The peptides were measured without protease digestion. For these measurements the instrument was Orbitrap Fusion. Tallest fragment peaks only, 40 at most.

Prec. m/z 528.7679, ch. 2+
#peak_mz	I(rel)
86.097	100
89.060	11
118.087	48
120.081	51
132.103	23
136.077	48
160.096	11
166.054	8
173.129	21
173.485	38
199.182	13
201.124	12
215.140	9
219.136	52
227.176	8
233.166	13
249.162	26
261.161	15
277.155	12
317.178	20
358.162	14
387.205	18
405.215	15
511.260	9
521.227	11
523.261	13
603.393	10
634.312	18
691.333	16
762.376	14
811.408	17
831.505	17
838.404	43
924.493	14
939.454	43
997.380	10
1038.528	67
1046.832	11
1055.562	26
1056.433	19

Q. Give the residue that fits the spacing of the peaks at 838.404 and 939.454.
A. Gap of 101.050 observed, consistent with residue mass 101.048 for threonine (T).

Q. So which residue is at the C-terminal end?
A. V, that is, valine.

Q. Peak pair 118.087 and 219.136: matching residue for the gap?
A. Observed difference: 101.049. Matching residue: threonine (T). Residue mass: 101.048.

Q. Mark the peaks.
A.
- 86.10: imm(L/I)
- 118.09: y1
- 120.08: imm(F)
- 136.08: imm(Y)
- 201.12: y2-H2O
- 219.14: y2
- 249.16: a2
- 277.16: b2
- 358.16: internal LDE
- 405.22: y4-H2O
- 521.23: b4
- 634.31: b5
- 691.33: b6
- 762.38: y7-H2O
- 838.40: b7
- 939.45: b8

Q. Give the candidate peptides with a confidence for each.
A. YLDELGFTV - confident

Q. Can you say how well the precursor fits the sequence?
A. The calculated m/z comes out at 528.7660, for an error of +3.5 ppm.

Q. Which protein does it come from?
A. 17-beta-hydroxysteroid dehydrogenase type 2 (HSD17B2, P37059), residues 101 to 109.

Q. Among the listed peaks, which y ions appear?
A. y1 and y2.

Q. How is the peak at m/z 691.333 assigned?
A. mz=691.333; ion=b6; description=the first 6 residues (YLDELG), charge 1+